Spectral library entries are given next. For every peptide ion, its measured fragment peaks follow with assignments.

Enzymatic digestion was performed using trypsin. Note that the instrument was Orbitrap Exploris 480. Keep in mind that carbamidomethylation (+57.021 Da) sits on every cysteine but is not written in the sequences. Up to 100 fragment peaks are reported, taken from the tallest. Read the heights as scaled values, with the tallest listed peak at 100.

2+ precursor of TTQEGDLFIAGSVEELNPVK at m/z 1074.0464
120.081 (int. 3) [immonium F]
129.102 (int. 2) [y1-H2O]
130.086 (int. 3) [y1-NH3]
136.076 (int. 2)
147.113 (int. 3) [y1]
169.134 (int. 2) [internal-PV-CO]
175.109 (int. 3) [a2]
185.092 (int. 5) [b2-H2O]
197.129 (int. 2) [internal-PV]
203.103 (int. 3) [b2]
212.103 (int. 2) [internal-NP]
230.114 (int. 5) [internal-TQ]
240.098 (int. 2) [internal-QE-H2O]
241.082 (int. 3)
258.109 (int. 7) [internal-QE]
261.160 (int. 2) [internal-LF]
286.140 (int. 2) [internal-GDL]
302.098 (int. 2) [internal-EGD]
311.172 (int. 2) [internal-NPV]
313.151 (int. 7) [b3-H2O]
331.162 (int. 4) [b3]
343.234 (int. 18) [y3]
359.156 (int. 2) [internal-TQE]
369.177 (int. 2)
397.172 (int. 2)
412.147 (int. 4)
413.130 (int. 6)
415.179 (int. 2) [internal-EGDL]
430.157 (int. 8) [internal-QEGD]
440.249 (int. 5) [y4-NH3]
442.194 (int. 2) [b4-H2O]
457.277 (int. 17) [y4]
460.204 (int. 7) [b4]
498.219 (int. 5)
513.194 (int. 2)
516.242 (int. 2)
517.228 (int. 2) [b5]
526.214 (int. 5)
531.202 (int. 3)
543.238 (int. 3)
562.252 (int. 5)
570.362 (int. 9) [y5]
573.253 (int. 2)
596.229 (int. 3)
597.219 (int. 3)
614.240 (int. 8) [b6-H2O]
615.301 (int. 2)
626.277 (int. 2)
632.252 (int. 8) [b6]
644.295 (int. 2)
645.292 (int. 3)
668.326 (int. 2)
673.281 (int. 4)
675.335 (int. 2)
686.339 (int. 4)
690.302 (int. 2)
692.290 (int. 3)
699.403 (int. 8) [y6]
700.317 (int. 2)
709.314 (int. 4)
710.305 (int. 3)
717.341 (int. 5) [a7]
727.325 (int. 6) [b7-H2O]
728.319 (int. 3)
729.337 (int. 3)
734.301 (int. 2)
745.337 (int. 8) [b7]
773.347 (int. 2)
783.354 (int. 3)
800.374 (int. 4)
828.447 (int. 11) [y7]
833.406 (int. 2)
839.356 (int. 2)
847.386 (int. 2)
856.379 (int. 6)
864.414 (int. 2) [a8]
865.413 (int. 2)
874.394 (int. 10) [b8-H2O]
885.448 (int. 2)
892.404 (int. 8) [b8]
913.464 (int. 3)
927.514 (int. 7) [y8]
969.460 (int. 2)
987.484 (int. 3) [b9-H2O]
996.508 (int. 2)
1005.487 (int. 3) [b9]
1014.548 (int. 11) [y9]
1058.511 (int. 2) [b10-H2O]
1060.529 (int. 2)
1071.568 (int. 62) [y10]
1124.593 (int. 3) [y11-H2O]
1142.605 (int. 100) [y11]
1255.690 (int. 67) [y12]
1384.745 (int. 3) [y13-H2O]
1402.758 (int. 62) [y13]
1515.844 (int. 19) [y14]
1630.868 (int. 7) [y15]
1687.893 (int. 21) [y16]
1816.934 (int. 9) [y17]
1926.982 (int. 4) [y18-H2O]
Assignment confidence: 99%

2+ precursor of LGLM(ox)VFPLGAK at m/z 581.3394
110.071 (int. 9)
120.081 (int. 100) [immonium F]
129.102 (int. 41) [y1-H2O]
130.086 (int. 11) [y1-NH3]
136.076 (int. 70)
140.070 (int. 7)
143.118 (int. 22) [a2]
147.113 (int. 22) [y1]
158.082 (int. 7)
166.086 (int. 6)
171.113 (int. 17) [b2]
175.119 (int. 10)
180.102 (int. 8)
183.113 (int. 6)
183.149 (int. 8)
185.092 (int. 10)
185.165 (int. 6)
187.144 (int. 20)
197.129 (int. 6)
199.180 (int. 55)
200.139 (int. 5) [y2-H2O]
201.123 (int. 11) [y2-NH3]
203.103 (int. 6)
207.113 (int. 18)
213.087 (int. 7)
215.139 (int. 12)
217.134 (int. 8)
219.115 (int. 6)
227.175 (int. 16)
233.165 (int. 9)
235.108 (int. 18)
244.166 (int. 9)
245.129 (int. 5)
249.161 (int. 4)
261.127 (int. 8)
261.160 (int. 8)
275.172 (int. 9) [y3]
278.114 (int. 5)
283.144 (int. 13)
284.197 (int. 25) [b3]
293.113 (int. 7)
304.162 (int. 6)
311.139 (int. 5)
317.175 (int. 11)
318.148 (int. 8) [internal-GLM(ox)]
318.181 (int. 14)
332.230 (int. 5)
333.192 (int. 6)
348.202 (int. 13)
360.156 (int. 7)
364.150 (int. 7)
387.271 (int. 4)
417.216 (int. 4) [internal-GLM(ox)V]
425.182 (int. 4)
431.232 (int. 8) [b4]
446.277 (int. 4)
467.300 (int. 4)
467.737 (int. 44)
485.308 (int. 54) [y5]
489.195 (int. 8)
495.291 (int. 10)
518.748 (int. 4)
601.402 (int. 18)
602.279 (int. 7)
625.221 (int. 8)
632.377 (int. 57) [y6]
646.325 (int. 5)
690.347 (int. 16)
700.472 (int. 34)
704.365 (int. 5)
731.444 (int. 58) [y7]
737.393 (int. 24)
775.418 (int. 6)
799.539 (int. 15)
808.431 (int. 45)
814.484 (int. 22) [y8-CH4SO]
815.471 (int. 7)
826.355 (int. 4)
837.410 (int. 21)
855.439 (int. 4)
871.525 (int. 8)
878.478 (int. 60) [y8]
902.479 (int. 15)
917.446 (int. 12)
921.515 (int. 30)
927.571 (int. 13) [y9-CH4SO]
928.580 (int. 30)
934.463 (int. 27)
984.585 (int. 22) [y10-CH4SO]
991.571 (int. 5) [y9]
999.625 (int. 7)
1018.533 (int. 14)
1035.557 (int. 26)
1048.583 (int. 19) [y10]
1097.670 (int. 14)
1160.594 (int. 40)
1181.605 (int. 6)
1198.625 (int. 53)
1345.690 (int. 14)
1516.798 (int. 16)
Assignment confidence: 99%

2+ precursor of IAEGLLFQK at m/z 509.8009
110.071 (int. 10)
120.081 (int. 29) [immonium F]
129.102 (int. 25) [y1-H2O]
130.086 (int. 10) [y1-NH3]
136.076 (int. 30)
143.118 (int. 8) [internal-GL-CO]
147.113 (int. 18) [y1]
157.133 (int. 91) [a2]
171.113 (int. 8) [internal-GL]
173.092 (int. 6) [internal-AE-CO]
173.128 (int. 4)
175.119 (int. 12)
183.113 (int. 5)
185.129 (int. 51) [b2]
187.071 (int. 4) [internal-EG]
197.129 (int. 4)
199.181 (int. 4)
201.087 (int. 5) [internal-AE]
201.123 (int. 26)
207.113 (int. 4)
215.139 (int. 4)
221.129 (int. 4)
229.119 (int. 12)
233.165 (int. 4) [internal-LF-CO]
235.108 (int. 4)
235.144 (int. 12)
240.134 (int. 3)
245.113 (int. 9)
247.144 (int. 4)
257.161 (int. 8) [y2-H2O]
258.109 (int. 6) [internal-AEG]
258.145 (int. 13) [y2-NH3]
259.122 (int. 3)
261.160 (int. 3) [internal-LF]
275.172 (int. 17) [y2]
275.207 (int. 3)
276.135 (int. 10) [internal-FQ]
284.197 (int. 10) [internal-GLL]
286.140 (int. 11)
292.166 (int. 3)
295.143 (int. 5)
300.156 (int. 21) [internal-EGL]
317.176 (int. 4)
319.111 (int. 5)
339.112 (int. 3)
343.197 (int. 6) [a4]
357.177 (int. 6)
367.235 (int. 3)
371.193 (int. 8) [b4]
374.170 (int. 4)
385.244 (int. 4)
387.203 (int. 5)
389.219 (int. 4) [internal-LFQ]
395.229 (int. 6)
400.266 (int. 4)
413.239 (int. 7) [internal-EGLL]
422.240 (int. 43) [y3]
437.291 (int. 4)
438.271 (int. 4)
441.741 (int. 4)
445.207 (int. 7)
447.224 (int. 3)
456.281 (int. 6) [a5]
473.241 (int. 3)
484.277 (int. 6) [b5]
532.312 (int. 3)
535.325 (int. 24) [y4]
542.296 (int. 4)
560.307 (int. 4)
580.277 (int. 3)
603.350 (int. 4)
612.346 (int. 12)
631.344 (int. 4)
638.352 (int. 5)
642.429 (int. 7)
648.412 (int. 4) [y5]
678.356 (int. 4)
683.384 (int. 7)
688.408 (int. 5) [y6-NH3]
705.430 (int. 43) [y6]
722.332 (int. 3)
735.378 (int. 28)
737.374 (int. 4)
739.374 (int. 3)
757.458 (int. 27)
759.442 (int. 4)
770.383 (int. 5)
785.417 (int. 6)
796.468 (int. 5)
816.460 (int. 18) [y7-H2O]
834.472 (int. 63) [y7]
848.467 (int. 6)
856.523 (int. 6)
882.471 (int. 13)
883.474 (int. 40)
888.478 (int. 6) [y8-NH3]
905.504 (int. 100) [y8]
925.509 (int. 4)
984.523 (int. 8)
1429.680 (int. 4)
Assignment confidence: 99%

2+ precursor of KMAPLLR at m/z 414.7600
110.071 (int. 3)
112.087 (int. 1) [immonium R-NH3]
120.081 (int. 6)
127.087 (int. 1)
129.066 (int. 1)
129.102 (int. 40)
130.086 (int. 3)
136.076 (int. 6)
147.113 (int. 4)
155.118 (int. 3)
157.134 (int. 3)
167.118 (int. 5)
173.128 (int. 2)
175.119 (int. 12) [y1]
183.150 (int. 1) [internal-PL-CO]
185.129 (int. 1)
197.129 (int. 2)
201.124 (int. 1)
211.144 (int. 2) [internal-PL]
215.122 (int. 5)
218.150 (int. 1)
225.106 (int. 3)
242.132 (int. 1) [b2-H2O]
243.117 (int. 3) [b2-NH3]
255.182 (int. 2)
260.143 (int. 1) [b2]
271.177 (int. 3) [y2-NH3]
282.181 (int. 1) [internal-APL]
288.203 (int. 1) [y2]
310.176 (int. 1)
313.170 (int. 2) [b3-H2O]
314.154 (int. 2) [b3-NH3]
324.228 (int. 1) [internal-PLL]
331.180 (int. 3) [b3]
367.271 (int. 3)
401.287 (int. 1) [y3]
451.232 (int. 1)
475.253 (int. 1)
481.313 (int. 8) [y4-NH3]
489.277 (int. 4)
498.340 (int. 42) [y4]
551.365 (int. 1)
552.348 (int. 4) [y5-NH3]
568.288 (int. 1)
569.377 (int. 75) [y5]
586.331 (int. 5)
588.334 (int. 1)
643.351 (int. 8)
653.378 (int. 2)
683.392 (int. 1) [y6-NH3]
700.417 (int. 100) [y6]
710.402 (int. 6)
811.484 (int. 7)
828.513 (int. 6) [precursor]
963.544 (int. 1)
Assignment confidence: 99%